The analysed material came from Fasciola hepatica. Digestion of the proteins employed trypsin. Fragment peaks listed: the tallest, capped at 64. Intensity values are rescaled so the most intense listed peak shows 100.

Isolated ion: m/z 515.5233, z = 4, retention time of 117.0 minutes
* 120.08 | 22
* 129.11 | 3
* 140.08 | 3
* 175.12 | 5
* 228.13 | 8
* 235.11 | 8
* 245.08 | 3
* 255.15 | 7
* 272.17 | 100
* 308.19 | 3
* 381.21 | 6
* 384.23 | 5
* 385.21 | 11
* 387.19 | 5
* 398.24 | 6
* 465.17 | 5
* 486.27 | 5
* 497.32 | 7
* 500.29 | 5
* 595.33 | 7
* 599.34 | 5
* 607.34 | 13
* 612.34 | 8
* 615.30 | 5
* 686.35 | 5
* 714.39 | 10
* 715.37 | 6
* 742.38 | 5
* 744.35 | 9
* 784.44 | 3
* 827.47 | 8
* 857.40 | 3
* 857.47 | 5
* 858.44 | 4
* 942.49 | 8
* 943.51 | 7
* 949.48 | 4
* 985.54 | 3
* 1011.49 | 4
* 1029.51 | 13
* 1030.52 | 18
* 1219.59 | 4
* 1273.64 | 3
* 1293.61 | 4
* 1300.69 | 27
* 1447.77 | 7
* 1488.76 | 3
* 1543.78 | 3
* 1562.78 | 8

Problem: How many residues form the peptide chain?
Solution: 18 residues.

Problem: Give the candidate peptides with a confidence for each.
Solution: LNLGVDFSDIKLEDLDPR (almost certain)

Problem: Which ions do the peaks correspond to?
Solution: {"y2": 272.17, "y11": 1300.69, "immonium F": 120.08, "y10++": 607.34, "b13-NH3++": 714.39, "y6": 744.35, "b6": 612.34, "b2": 228.13, "int FS": 235.11, "y13": 1562.78, "y2-NH3": 255.15, "b5": 497.32, "y12": 1447.77, "b4-NH3": 381.21, "b4": 398.24, "y12-H2O++": 715.37, "int DFSD": 465.17, "b7-NH3": 742.38, "y3": 387.19, "y1": 175.12, "int NLGV": 384.23, "y4": 500.29, "y5": 615.30, "y8": 985.54}

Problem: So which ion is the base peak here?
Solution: The peak at m/z 272.17 is assigned to y2, which represents the last 2 residues (PR), charge 1+.

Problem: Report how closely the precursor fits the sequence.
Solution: The calculated m/z comes out at 515.5231, for an error of +0.4 ppm.